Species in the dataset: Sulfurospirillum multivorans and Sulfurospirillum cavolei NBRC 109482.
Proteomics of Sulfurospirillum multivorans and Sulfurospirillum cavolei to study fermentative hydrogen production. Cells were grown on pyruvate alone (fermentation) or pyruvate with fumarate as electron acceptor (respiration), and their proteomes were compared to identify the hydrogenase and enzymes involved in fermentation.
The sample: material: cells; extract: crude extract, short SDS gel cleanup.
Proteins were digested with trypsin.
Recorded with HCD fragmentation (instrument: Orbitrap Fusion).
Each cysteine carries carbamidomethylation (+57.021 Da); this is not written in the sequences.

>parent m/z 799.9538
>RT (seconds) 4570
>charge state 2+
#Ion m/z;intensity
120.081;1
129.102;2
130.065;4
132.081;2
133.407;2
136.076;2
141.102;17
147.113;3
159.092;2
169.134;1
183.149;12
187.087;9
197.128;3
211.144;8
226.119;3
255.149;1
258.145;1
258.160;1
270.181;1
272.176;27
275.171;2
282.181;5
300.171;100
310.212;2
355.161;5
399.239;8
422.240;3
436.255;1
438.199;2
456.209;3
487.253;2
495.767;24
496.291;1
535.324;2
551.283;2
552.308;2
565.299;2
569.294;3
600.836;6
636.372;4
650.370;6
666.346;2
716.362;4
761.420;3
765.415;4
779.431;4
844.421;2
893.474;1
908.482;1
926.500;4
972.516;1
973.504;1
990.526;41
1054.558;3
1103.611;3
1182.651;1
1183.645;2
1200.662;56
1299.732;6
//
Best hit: LWVPLPQETLFQK
Reliability: 0.99
Chemical formula: C78H119N17O19 | Calculated monoisotopic mass: 1597.8868 Da | Mass error: +3.9 ppm | Cleavages seen: 11 of 12 | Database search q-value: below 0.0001 | From protein: Transglutaminase-like enzyme (SMUL_2944, A0AA86ANN1) | Position in protein: 57-69
Assigned peaks: 120.08 is immonium F; 129.10 is y1-H2O; 147.11 is y1; 159.09 is immonium W; 169.13 is int VP-CO; 183.15 is int PL-CO; 197.13 is int VP; 211.14 is int PL; 226.12 is int PQ; 258.15 is y2-NH3; 272.18 is a2; 275.17 is y2; 300.17 is b2; 310.21 is int VPL; 355.16 is int PQE; 399.24 is b3; 422.24 is y3; 436.26 is int PLPQ; 456.21 is int PQET; 487.25 is y8-NH3^2; 495.77 is y8^2; 496.29 is b4; 535.32 is y4; 552.31 is y9^2; 565.30 is int PLPQE; 569.29 is int PQETL; 600.84 is y10^2; 636.37 is y5; 650.37 is y11^2; 666.35 is int PLPQET; 716.36 is int PQETLF; 765.42 is y6; 893.47 is y7; 972.52 is y8-H2O; 973.50 is y8-NH3; 990.53 is y8; 1103.61 is y9; 1182.65 is y10-H2O; 1183.65 is y10-NH3; 1200.66 is y10; 1299.73 is y11